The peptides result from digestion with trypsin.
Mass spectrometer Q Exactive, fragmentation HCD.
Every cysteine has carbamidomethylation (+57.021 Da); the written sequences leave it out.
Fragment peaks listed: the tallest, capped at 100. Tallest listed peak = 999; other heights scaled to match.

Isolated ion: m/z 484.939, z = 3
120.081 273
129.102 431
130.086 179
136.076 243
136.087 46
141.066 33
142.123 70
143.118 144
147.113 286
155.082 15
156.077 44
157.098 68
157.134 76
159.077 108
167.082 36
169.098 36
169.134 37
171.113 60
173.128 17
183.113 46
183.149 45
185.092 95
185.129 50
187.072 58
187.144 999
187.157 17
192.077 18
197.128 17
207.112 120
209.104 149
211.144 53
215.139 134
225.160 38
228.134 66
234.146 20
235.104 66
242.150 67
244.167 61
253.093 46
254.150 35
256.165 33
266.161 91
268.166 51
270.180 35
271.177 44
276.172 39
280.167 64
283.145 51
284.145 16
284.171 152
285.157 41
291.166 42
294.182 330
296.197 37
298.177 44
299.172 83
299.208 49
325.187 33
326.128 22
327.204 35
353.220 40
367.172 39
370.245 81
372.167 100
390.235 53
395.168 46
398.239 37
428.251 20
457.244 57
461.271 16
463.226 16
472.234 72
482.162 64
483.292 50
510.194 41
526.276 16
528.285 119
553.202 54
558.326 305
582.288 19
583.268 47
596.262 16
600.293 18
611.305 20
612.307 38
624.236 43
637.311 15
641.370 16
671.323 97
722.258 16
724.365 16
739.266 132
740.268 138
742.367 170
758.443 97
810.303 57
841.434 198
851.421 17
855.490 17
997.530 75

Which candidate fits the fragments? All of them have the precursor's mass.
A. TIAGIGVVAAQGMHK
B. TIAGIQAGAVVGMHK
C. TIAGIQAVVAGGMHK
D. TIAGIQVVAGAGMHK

A, that is, TIAGIGVVAAQGMHK. Match counts for b and y ions: 9 for A, 5 for B, 6 for C and 7 for D.

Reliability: 99%
Peak annotations: 129.102 [y1-H2O+], 130.086 [y1-NH3+], 147.113 [y1+], 187.144 [a2+], 197.128 [b2-H2O+], 215.139 [b2+], 228.134 [GIG internal], 242.150 [IAG internal], 256.165 [GVV internal], 266.161 [y2-H2O+], 268.166 [b3-H2O+], 270.180 [IGV internal], 284.171 [y2+], 299.172 [AGIG internal], 325.187 [b4-H2O+], 326.128 [GMH internal], 327.204 [GIGV internal], 472.234 [y4+], 583.268 [y5-NH3+], 600.293 [y5+], 671.323 [y6+], 742.367 [y7+], 841.434 [y8+], 997.530 [y10+]
Apparently also in the isolation window: DAAHDGGDAIAYFK (3+), giving 187.072 [b2+], 294.182 [y2+], 395.168 [b4+], 457.244 [y3+], 510.194 [b5+], 528.285 [y4+], 624.236 [b7+], 641.370 [y5+], 739.266 [b8+], 810.303 [b9+]